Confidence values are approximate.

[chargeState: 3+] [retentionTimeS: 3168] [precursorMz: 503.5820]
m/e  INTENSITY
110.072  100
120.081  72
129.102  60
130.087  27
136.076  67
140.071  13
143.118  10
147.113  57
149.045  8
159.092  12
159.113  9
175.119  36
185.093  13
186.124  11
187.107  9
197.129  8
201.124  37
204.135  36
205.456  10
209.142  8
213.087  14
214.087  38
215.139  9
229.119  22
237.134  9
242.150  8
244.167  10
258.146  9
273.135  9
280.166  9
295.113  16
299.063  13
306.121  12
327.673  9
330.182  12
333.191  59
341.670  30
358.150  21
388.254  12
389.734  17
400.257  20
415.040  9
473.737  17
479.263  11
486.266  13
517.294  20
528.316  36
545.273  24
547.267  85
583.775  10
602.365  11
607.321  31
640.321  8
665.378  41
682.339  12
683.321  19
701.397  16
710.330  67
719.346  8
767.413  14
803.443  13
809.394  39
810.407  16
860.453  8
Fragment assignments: y(1) +R at 175.119, y(4) +PTC[Propionamide] at 547.267, y(5) +Y at 710.330, y(6) +V at 809.394, y(7) 2+ +H at 473.737, y(9) 2+ +GY at 583.775, y(10) 2+ +L at 640.321, b(2)-NH3 at 213.087, b(5)-H2O at 545.273, b(6)-H2O at 682.339, b(6)-NH3 at 683.321, b(6)-H2O 2+ at 341.670, GYH internal at 358.150, imm(H) at 110.072, imm(Y) at 136.076
Interpretation: QTLGYHVYPTC[Propionamide]R [70%]

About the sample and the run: Organism(s): Homo sapiens. The digest was prepared with trypsin. Fragment spectra were generated by HCD and measured on Q Exactive HF.